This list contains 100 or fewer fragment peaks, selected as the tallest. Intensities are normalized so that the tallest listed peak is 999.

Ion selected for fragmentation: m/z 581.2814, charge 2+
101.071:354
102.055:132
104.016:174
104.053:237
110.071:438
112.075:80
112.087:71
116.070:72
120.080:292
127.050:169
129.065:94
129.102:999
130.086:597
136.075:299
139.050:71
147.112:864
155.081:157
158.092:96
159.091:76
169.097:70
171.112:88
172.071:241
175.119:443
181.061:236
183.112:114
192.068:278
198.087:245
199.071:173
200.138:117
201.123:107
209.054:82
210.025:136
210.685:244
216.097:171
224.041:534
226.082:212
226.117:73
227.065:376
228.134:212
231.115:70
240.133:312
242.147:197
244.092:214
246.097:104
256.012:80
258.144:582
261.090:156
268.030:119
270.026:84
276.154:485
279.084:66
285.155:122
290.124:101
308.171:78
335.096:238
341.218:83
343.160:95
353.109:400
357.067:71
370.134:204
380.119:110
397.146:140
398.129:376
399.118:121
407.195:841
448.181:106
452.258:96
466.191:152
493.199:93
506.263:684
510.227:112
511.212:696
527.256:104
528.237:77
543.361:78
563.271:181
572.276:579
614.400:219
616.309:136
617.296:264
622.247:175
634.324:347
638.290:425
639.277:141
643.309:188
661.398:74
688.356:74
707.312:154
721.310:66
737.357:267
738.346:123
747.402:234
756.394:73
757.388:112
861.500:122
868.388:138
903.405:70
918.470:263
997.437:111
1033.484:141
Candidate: QDGNLQVMEK [50%] / QDGNIQVMEK [50%]
The sequence fits with Ile and with Leu.
Labelled peaks under the best match: y1 = 147.112, y2 = 276.154, y3 = 407.195, y4 = 506.263, y5 = 634.324, y6 = 747.402, y8 = 918.470, y9 = 1033.484, b2 = 244.092, b5 = 528.237, y1-H2O = 129.102, y1-NH3 = 130.086, y2-H2O = 258.144, y5-H2O = 616.309, y5-NH3 = 617.296, b2-H2O = 226.082, b2-NH3 = 227.065, b4-H2O = 397.146, b4-NH3 = 398.129, b5-H2O = 510.227, b5-NH3 = 511.212, b6-H2O = 638.290, b6-NH3 = 639.277, b7-H2O = 737.357, b7-NH3 = 738.346, b8-H2O = 868.388, b9-H2O = 997.437, a1 = 101.071, a2 = 216.097, p-H2O++ = 572.276, GN internal = 172.071, NL-CO internal = 200.138, NL internal = 228.134, VM internal = 231.115, LQ internal = 242.147, ME internal = 261.090, GNL internal = 285.155, LQV internal = 341.218, immonium E = 102.055, immonium M = 104.053

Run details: Digestion was done with trypsin. Acquired on Q Exactive HF.